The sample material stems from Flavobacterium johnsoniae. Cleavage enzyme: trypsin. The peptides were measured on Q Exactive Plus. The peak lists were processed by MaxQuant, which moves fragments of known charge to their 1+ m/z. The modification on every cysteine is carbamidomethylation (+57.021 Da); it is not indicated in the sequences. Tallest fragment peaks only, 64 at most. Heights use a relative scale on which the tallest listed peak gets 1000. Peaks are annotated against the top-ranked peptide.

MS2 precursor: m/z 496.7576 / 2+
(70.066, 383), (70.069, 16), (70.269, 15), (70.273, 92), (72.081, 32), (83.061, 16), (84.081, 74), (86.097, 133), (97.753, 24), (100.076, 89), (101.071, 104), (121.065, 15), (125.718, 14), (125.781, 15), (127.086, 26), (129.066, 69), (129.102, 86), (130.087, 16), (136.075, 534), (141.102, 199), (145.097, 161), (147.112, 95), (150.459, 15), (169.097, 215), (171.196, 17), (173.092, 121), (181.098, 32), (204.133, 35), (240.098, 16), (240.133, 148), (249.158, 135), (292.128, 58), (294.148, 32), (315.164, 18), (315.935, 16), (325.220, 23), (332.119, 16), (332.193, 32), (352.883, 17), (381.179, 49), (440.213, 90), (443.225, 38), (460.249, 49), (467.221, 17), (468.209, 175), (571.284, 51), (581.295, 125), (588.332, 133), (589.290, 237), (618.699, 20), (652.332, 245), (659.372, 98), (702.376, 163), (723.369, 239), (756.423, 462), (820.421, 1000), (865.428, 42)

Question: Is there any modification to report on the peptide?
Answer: Yes, the peptide has oxidation on M9.

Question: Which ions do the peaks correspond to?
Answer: 820.421: y8 | 756.423: y8-CH4SO | 70.066: immonium P | 652.332: y6 | 723.369: y7 | 169.097: internal PA | 141.102: internal PA-CO | 468.209: y4 | 145.097: a2 | 240.133: internal PAA | 588.332: y6-CH4SO | 86.097: immonium L/I | 581.295: y5 | 173.092: b2 | 659.372: y7-CH4SO | 147.112: y1 | 129.102: y1-H2O | 84.081: immonium K-NH3 | 381.179: y3 | 294.148: y2 | 130.087: y1-NH3

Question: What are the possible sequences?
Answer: ATPAAISSM[Oxidation]K
Est. probability: 0.99
Not ruled out: none close

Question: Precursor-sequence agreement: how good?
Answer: -0.2 ppm, based on a calculated m/z of 496.7577.

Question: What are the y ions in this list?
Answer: y1, y2, y3, y4, y5, y6, y7 and y8.

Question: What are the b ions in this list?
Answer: b2.